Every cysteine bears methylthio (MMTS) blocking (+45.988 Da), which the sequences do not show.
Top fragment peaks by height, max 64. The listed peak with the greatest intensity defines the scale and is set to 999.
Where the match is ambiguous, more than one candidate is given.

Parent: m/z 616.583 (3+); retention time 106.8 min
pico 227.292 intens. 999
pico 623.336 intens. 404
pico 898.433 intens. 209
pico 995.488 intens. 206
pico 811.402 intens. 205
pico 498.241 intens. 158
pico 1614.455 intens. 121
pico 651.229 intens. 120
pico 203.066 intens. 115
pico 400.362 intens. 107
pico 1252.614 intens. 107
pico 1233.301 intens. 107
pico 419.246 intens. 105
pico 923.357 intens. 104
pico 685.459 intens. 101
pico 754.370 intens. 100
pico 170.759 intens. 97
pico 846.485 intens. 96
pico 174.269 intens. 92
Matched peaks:
b2: 203.066
y3: 419.246
y9++: 498.241
y5: 623.336
y6: 754.370
y7: 811.402
y8: 898.433
y9: 995.488
Peptide: DSNCWNSPSGMGFMIR 0.90
Cleavages seen: 7 of 15 | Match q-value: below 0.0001 | Neutral mass: 1846.727 Da

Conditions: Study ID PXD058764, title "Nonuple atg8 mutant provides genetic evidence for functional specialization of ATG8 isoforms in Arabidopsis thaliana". Species of origin: Arabidopsis thaliana. Conditions of this sample: strain: Col-0; material: seedlings, 7-day-old; extract: streptavidin pull-down of biotinylated proteins, on-bead trypsin digest. Digestion protease: trypsin. Acquired on Orbitrap Exploris 480 with HCD.